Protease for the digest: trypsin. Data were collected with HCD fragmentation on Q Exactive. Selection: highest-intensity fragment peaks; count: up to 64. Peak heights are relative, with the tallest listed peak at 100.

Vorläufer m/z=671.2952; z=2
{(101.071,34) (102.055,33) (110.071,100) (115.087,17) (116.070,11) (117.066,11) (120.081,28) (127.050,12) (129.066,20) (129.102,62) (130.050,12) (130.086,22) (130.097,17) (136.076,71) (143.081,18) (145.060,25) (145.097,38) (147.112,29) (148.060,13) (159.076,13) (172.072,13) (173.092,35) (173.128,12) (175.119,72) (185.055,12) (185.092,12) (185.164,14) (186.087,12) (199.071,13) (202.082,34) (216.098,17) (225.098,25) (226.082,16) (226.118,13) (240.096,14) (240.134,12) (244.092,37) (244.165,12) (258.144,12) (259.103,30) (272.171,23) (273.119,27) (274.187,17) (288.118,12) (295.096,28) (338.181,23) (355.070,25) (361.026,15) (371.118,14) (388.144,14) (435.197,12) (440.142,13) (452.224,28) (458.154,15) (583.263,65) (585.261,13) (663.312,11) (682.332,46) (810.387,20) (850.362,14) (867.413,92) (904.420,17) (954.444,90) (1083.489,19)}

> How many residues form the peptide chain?
It has 12 residues.

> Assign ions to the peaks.
y1 +R at 175.119, y2 +Y at 338.181, y3 +N at 452.224, y4 +M at 583.263, y5 +V at 682.332, y6 +Q at 810.387, y7 +G at 867.413, y8 +S at 954.444, y9 +E at 1083.489, b2 +SG at 145.060, b3 +N at 259.103, b4 +E at 388.144, y3-NH3 at 435.197, b2-H2O at 127.050, b4-NH3 at 371.118, b5-NH3 at 458.154, a2 at 117.066, internal SGQ at 273.119, immonium Q at 101.071, immonium E at 102.055, immonium Y at 136.076

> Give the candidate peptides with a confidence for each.
SGNESGQVMNYR (prob. 0.99)

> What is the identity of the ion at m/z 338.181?
mz=338.181; ion=y2; description=the last 2 residues (YR), charge 1+

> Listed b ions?
b2, b3 and b4.

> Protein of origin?
U5 small nuclear ribonucleoprotein TSSC4 (Dmel\CG6674, Q9VT74), residues 46 to 57.